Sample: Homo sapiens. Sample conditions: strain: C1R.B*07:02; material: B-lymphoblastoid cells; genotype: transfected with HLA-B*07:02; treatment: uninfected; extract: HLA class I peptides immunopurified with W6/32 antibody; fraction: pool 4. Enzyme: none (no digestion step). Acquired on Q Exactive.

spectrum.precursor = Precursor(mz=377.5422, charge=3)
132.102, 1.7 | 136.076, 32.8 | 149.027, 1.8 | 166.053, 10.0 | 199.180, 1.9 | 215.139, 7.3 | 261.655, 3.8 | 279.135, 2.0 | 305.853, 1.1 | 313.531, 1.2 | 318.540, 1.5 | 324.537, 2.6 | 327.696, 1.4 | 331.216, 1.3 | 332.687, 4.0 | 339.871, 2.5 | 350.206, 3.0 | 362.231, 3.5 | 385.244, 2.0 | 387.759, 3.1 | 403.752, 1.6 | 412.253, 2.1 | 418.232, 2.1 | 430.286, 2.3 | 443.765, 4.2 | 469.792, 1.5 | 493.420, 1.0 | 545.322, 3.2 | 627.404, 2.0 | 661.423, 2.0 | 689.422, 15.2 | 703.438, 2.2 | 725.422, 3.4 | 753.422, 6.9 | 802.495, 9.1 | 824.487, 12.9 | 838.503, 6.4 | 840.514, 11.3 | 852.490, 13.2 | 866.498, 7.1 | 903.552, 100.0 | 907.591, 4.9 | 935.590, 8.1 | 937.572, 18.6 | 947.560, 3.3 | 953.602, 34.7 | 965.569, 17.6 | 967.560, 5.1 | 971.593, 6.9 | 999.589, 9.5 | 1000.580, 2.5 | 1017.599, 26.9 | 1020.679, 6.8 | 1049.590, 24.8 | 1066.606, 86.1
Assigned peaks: 136.076: imm(Y), 166.053: y1+, 215.139: y2-CH4SO+, 279.135: y2+, 332.687: b5-H2O++, 385.244: y4-CH4SO+, 418.232: b7-NH3++, 545.322: b4+, 725.422: a6+, 753.422: b6+, 824.487: a7+, 852.490: b7+, 903.552: y8-CH4SO+, 937.572: a8+, 947.560: b8-H2O+, 965.569: b8+, 967.560: y8+
Top candidate: YPRKHAVLM(ox), firm
Theoretical neutral mass: 1129.6066 Da | Error: -1.6 ppm | Share of listed intensity explained: 44% | Bond coverage: 5 of 8 | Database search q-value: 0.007 | Source protein: Coatomer subunit gamma-1 (COPG1, Q9Y678) | Protein positions: 390-398 | Order not shown by the fragments: P2-K4, H5-A6